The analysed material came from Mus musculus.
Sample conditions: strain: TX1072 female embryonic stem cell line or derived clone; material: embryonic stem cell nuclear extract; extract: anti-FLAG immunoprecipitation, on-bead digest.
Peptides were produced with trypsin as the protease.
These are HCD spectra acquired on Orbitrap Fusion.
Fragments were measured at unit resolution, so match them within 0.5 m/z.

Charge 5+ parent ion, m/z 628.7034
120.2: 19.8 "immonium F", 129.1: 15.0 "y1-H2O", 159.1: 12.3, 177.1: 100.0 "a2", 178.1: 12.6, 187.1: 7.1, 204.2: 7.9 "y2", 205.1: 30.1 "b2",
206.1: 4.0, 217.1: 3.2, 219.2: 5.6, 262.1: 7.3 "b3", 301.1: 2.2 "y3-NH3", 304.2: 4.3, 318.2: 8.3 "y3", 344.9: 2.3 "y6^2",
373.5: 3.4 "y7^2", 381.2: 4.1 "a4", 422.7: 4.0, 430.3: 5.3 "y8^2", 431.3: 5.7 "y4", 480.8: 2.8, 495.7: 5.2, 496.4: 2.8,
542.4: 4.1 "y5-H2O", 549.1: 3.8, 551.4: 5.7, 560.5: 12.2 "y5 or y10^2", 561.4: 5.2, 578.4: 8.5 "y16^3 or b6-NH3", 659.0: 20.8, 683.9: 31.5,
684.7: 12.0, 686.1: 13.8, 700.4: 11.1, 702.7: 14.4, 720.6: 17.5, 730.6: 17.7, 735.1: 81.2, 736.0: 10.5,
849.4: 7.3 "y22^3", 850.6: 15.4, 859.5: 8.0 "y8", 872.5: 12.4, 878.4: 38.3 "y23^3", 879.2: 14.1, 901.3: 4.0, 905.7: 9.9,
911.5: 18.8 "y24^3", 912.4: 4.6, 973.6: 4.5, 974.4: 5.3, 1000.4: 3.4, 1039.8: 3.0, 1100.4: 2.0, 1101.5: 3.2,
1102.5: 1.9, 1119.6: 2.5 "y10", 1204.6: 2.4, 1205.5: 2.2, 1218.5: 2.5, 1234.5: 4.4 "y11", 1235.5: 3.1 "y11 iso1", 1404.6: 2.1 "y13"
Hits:
- GFGFVSFERHEDAQKAVDEMNGKELNGK: 99%
Molecular formula: C136H207N39O45S
Calculated monoisotopic mass: 3138.4829 Da
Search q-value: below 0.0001
Observed mass: 3138.481 Da
Residues the ladder does not order: G1-F2, F7-K15, A16-V17, E19-M20, K23-E24, G27-K28